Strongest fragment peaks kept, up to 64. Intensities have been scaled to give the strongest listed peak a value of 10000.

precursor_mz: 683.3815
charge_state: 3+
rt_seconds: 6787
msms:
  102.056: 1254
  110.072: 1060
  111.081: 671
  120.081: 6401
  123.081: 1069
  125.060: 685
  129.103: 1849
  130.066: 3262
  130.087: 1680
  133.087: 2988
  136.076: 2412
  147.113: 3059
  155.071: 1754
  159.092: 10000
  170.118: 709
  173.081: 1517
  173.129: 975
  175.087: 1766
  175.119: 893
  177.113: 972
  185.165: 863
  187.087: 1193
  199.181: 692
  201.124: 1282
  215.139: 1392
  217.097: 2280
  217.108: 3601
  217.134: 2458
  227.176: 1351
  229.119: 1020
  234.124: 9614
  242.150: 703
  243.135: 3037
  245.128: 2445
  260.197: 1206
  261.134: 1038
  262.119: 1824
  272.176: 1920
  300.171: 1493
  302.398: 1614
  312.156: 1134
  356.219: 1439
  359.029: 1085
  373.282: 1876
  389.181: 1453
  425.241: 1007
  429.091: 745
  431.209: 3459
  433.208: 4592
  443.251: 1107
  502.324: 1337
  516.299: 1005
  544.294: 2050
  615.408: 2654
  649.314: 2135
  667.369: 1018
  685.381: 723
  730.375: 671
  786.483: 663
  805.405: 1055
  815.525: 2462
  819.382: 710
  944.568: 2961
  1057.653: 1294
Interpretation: NFPFWLWIESILELIK - almost certain
Elemental formula: C104H150N20O23 | Theoretical neutral mass: 2047.1183 Da | Precursor error: +2.1 ppm | Matched intensity: 48% | Bonds covered: 10 of 15 | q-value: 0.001 | From protein: Signal transducer and activator of transcription 1-alpha/beta (STAT1, P42224) | Position in protein: 551-566 | Neutral mass: 2047.123 Da
Assignments: [(102.056, "immonium E"), (120.081, "immonium F"), (129.103, "y_1-H2O"), (130.087, "y_1-NH3"), (147.113, "y_1"), (159.092, "immonium W"), (234.124, "a_2"), (260.197, "y_2"), (262.119, "b_2"), (356.219, "int(ILE)"), (373.282, "y_3"), (431.209, "int(PFW)"), (443.251, "int(IESI)"), (502.324, "y_4"), (544.294, "int(PFWL)"), (615.408, "y_5"), (730.375, "int(PFWLW)"), (805.405, "b_6"), (815.525, "y_7"), (944.568, "y_8"), (1057.653, "y_9")]

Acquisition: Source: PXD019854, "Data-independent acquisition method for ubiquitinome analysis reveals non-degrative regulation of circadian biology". Taxonomy: Homo sapiens. Lysis in SDC buffer, reduction/alkylation, trypsin/LysC digestion; basic reversed-phase fractionation into 96 fractions concatenated into pools; K-ε-GG antibody diGly enrichment; nanoLC (50 cm C18) on Q Exactive HF-X, DDA Top12 HCD for library. Sample details: strain: U2OS; material: cells; treatment: MG132 (proteasome inhibitor); dose: 10 µM; time: 4 h; medium: DMEM with 10% fetal bovine serum; extract: diGly (K-ε-GG) antibody enrichment; fraction: pool P1. Protease used: trypsin. The experiment used HCD for fragmentation.